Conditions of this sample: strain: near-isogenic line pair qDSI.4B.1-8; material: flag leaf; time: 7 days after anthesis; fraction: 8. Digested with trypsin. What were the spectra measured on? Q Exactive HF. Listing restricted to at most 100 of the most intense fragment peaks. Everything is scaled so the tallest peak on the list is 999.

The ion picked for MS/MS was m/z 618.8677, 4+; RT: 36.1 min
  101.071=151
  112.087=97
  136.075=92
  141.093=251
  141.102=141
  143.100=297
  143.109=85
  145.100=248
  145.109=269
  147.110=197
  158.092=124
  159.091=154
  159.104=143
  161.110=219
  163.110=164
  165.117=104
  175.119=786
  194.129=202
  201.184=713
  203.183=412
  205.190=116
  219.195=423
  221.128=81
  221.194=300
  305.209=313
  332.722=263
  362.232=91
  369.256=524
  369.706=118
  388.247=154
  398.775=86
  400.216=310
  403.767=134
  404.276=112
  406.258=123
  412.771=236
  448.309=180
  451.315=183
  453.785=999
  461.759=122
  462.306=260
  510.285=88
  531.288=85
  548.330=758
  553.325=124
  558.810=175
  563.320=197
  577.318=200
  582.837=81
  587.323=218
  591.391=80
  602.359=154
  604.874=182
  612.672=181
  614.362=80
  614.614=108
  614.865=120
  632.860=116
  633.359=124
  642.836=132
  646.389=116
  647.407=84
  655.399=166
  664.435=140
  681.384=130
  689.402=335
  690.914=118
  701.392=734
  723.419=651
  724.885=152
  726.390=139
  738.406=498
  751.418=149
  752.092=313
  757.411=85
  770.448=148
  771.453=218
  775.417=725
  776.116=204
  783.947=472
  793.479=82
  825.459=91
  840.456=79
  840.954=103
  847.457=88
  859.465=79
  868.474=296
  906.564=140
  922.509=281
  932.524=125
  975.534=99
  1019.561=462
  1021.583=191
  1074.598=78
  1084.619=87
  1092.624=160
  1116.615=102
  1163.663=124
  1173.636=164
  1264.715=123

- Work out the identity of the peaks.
  175.119 [y1+ +R], 664.435 [y3+ +GK[iTRAQ8plex]], 332.722 [y3++], 793.479 [y4+ +E], 906.564 [y5+ +L], 453.785 [y5++], 1021.583 [y6+ +D], 1092.624 [y7+ +A], 1163.663 [y8+ +A], 1264.715 [y9+ +T], 632.860 [y9++], 689.402 [y10++ +L], 775.417 [y12++ +GD], 868.474 [y14++ +SV], 369.256 [b1++ +[iTRAQ8plex]-K[iTRAQ8plex]], 412.771 [b2++ +S], 462.306 [b3++ +V], 548.330 [b5++ +GD], 604.874 [b6++ +L], 655.399 [b7++ +T], 690.914 [b8++ +A], 783.947 [b10++ +AD], 158.092 [y1-NH3+], 647.407 [y3-NH3+], 738.406 [y11-NH3++], 859.465 [y14-H2O++], 403.767 [b2-H2O++], 646.389 [b7-H2O++], 614.362 [parent-H2O++++], 614.614 [parent-NH3++++], 112.087 [imm R-NH3], 305.209 [whole tag], 614.865 [parent-NH3++++ isotope], 633.359 [y9++ isotope]

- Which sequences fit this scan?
  [iTRAQ8plex]-K[iTRAQ8plex]SVGDLTAADLEGK[iTRAQ8plex]R
ID confidence: confident, 99%